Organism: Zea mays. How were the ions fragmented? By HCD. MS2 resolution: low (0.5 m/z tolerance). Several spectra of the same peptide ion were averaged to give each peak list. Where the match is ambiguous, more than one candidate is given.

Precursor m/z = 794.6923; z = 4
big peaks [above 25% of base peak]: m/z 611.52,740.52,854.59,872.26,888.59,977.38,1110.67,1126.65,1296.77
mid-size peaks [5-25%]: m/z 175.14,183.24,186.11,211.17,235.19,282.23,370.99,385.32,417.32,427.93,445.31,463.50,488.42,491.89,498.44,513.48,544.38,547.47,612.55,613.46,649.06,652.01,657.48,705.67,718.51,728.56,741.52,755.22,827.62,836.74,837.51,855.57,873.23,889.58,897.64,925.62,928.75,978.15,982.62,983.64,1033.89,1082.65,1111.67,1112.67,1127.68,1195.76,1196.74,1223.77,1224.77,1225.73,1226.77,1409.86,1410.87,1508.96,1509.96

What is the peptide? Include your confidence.
RVEILENAGQLPLAYVLAVTHGLTEIAER, 0.99

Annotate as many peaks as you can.
- y1, 175.14
- b6^2+, 370.99
- b3, 385.32
- b7^2+, 427.93
- b8^2+, 463.50
- y4, 488.42
- b9^2+, 491.89
- b4, 498.44
- y9^2+, 513.48
- b5, 611.52
- y12^2+, 649.06
- y18^3+ or b12-H2O^2+, 652.01
- y13^2+, 705.67
- y6, 718.51
- b6, 740.52
- b6 M+1, 741.52
- y14^2+, 755.22
- y15-H2O^2+, 827.62
- y15^2+, 836.74
- b7, 854.59
- b7 M+1, 855.57
- y16^2+, 872.26
- y8, 888.59
- y8 M+1, 889.58
- a8, 897.64
- b8, 925.62
- y17^2+, 928.75
- y18^2+, 977.38
- b9, 982.62
- b9 M+1, 983.64
- y19^2+, 1033.89
- a10, 1082.65
- b10, 1110.67
- b10 M+1, 1111.67
- y10, 1126.65
- y10 M+1, 1127.68
- a11, 1195.76
- b11, 1223.77
- b11 M+1, 1224.77
- y11, 1225.73
- y11 M+1, 1226.77
- y12, 1296.77
- y13, 1409.86
- y13 M+1, 1410.87
- y14, 1508.96
- y14 M+1, 1509.96

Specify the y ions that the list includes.
y1, y4, y6, y8, y9, y10, y11, y12, y13, y14, y15, y16, y17, y18 and y19.

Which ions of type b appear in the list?
b3, b4, b5, b6, b7, b8, b9, b10 and b11.

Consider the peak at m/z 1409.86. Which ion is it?
m/z 1409.86 is labelled y13, which refers to the last 13 residues (LAVTHGLTEIAER), charge 1+.